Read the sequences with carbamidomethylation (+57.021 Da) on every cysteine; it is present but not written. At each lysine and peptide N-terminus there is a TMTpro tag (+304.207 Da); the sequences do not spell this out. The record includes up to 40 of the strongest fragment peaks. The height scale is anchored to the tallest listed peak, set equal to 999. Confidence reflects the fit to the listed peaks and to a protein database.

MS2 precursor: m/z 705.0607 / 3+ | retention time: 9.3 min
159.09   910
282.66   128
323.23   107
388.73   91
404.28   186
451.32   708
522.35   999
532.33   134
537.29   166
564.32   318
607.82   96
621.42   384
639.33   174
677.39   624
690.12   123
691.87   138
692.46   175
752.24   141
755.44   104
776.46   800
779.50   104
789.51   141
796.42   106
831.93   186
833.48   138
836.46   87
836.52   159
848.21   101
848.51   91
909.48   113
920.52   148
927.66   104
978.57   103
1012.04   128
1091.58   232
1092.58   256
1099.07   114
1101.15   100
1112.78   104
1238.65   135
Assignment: VCIVGSGNWGSAVAK, probability 99%
Mods: only the fixed ones
Theoretical neutral mass: 2112.1647 Da
Bonds covered: 13 of 14
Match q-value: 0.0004
From protein: Glycerol-3-phosphate dehydrogenase 1-like protein (GPD1L, Q8N335)
Residues: 8-22
Labelled peaks:
522.35,y2
159.09,W immonium
776.46,b4
451.32,y1
677.39,b3
621.42,y3
564.32,b2
1092.58,b8 iso1
1091.58,b8
404.28,b1
692.46,y4
836.52,y6
920.52,b6
833.48,b5
779.50,y5

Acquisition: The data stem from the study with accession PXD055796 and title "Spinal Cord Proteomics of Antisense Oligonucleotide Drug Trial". Organism: Homo sapiens. Sample conditions: run type: fraction series; material: spinal cord tissue; extract: high-pH reversed-phase peptide fraction; fraction: 28. The digestion used trypsin. Instrument: Orbitrap Astral, HCD.